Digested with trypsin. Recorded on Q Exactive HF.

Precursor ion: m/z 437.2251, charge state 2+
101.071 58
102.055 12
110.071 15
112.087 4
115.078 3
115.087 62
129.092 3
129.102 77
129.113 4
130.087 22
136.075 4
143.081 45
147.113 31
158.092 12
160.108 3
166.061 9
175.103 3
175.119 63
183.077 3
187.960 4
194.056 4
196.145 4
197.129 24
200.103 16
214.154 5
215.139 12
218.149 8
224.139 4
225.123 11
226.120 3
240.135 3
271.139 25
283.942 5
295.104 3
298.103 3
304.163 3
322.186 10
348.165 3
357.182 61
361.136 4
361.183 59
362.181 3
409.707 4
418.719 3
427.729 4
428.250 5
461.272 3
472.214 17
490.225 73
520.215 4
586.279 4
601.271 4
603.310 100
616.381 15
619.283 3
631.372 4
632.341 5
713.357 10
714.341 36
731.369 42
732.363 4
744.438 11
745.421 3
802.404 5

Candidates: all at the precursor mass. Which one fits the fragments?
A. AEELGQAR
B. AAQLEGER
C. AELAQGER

Answer: B
b and y ions with a match: 2 for A, 9 for B and 4 for C.

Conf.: almost certain, 99%
Fragment assignments: 101.071 imm. Q, 102.055 imm. E, 112.087 imm. R-NH3, 115.087 a2, 129.113 imm. R, 143.081 b2, 158.092 y1-NH3, 175.119 y1, 200.103 int AQ, 271.139 b3, 304.163 y2, 357.182 y6-H2O^2, 361.183 y3, 472.214 y4-H2O, 490.225 y4, 586.279 y5-NH3, 603.310 y5, 713.357 y6-H2O, 714.341 y6-NH3, 731.369 y6, 802.404 y7